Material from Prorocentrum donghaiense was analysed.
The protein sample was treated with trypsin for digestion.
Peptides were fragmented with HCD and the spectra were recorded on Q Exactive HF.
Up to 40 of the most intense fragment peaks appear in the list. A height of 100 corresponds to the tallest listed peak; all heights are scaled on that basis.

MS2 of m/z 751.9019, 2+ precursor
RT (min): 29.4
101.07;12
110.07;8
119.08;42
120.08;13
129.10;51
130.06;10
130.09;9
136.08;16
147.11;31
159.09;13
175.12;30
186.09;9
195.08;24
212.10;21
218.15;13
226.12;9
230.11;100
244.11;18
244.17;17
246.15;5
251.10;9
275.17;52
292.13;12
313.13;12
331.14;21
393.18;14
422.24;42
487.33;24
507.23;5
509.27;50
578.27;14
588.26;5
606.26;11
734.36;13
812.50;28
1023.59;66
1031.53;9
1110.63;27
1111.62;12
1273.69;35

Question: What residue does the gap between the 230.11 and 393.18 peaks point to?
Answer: Between the peaks lies a gap of 163.07, matching tyrosine (Y), for which the residue mass is 163.06.

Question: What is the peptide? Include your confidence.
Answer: TQYSPNPLDKIAR (confidence 99%)

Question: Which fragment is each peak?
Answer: y1 = 175.12; y2 = 246.15; y4 = 487.33; y7 = 812.50; y9 = 1023.59; y10 = 1110.63; y11 = 1273.69; b2 = 230.11; b3 = 393.18; b2-H2O = 212.10; internal YS = 251.10; internal QY = 292.13; internal PNPL = 422.24; imm. Q = 101.07; imm. Y = 136.08